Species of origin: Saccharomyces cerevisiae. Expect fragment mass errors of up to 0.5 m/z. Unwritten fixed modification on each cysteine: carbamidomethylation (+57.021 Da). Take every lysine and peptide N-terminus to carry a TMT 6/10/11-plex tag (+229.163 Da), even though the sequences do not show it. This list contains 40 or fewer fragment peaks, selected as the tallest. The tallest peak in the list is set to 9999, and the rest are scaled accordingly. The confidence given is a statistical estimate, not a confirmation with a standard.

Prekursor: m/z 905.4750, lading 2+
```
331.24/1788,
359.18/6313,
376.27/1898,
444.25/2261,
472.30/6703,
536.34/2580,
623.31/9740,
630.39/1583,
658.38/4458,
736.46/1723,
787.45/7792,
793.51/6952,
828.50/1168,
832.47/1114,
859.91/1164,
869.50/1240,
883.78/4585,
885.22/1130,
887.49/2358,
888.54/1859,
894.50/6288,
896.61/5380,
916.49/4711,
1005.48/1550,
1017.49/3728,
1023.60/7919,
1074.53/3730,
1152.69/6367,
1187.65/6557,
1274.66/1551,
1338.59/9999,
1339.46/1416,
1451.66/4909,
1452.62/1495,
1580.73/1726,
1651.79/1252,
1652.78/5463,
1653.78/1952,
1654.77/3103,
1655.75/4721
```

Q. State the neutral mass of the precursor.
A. 1808.935 Da, which is the difference m/z − 1.00728 multiplied by 2.

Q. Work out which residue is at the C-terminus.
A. Lysine, K.

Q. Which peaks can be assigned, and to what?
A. 376.27 = y1, 536.34 = y2, 623.31 = y3, 736.46 = y4, 793.51 = y5, 894.50 = y6, 1023.60 = y7, 1152.69 = y8, 1338.59 = y9, 1451.66 = y10, 359.18 = b1, 472.30 = b2, 658.38 = b3, 787.45 = b4, 916.49 = b5, 1017.49 = b6, 1074.53 = b7, 1187.65 = b8, 1274.66 = b9, 1005.48 = y7-H2O, 331.24 = a1, 444.25 = a2, 630.39 = a3, 896.61 = prec-H2O(2+), 1339.46 = y9 M+1, 1452.62 = y10 M+1

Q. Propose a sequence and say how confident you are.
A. EIWEETGISCK
Conf.: 0.99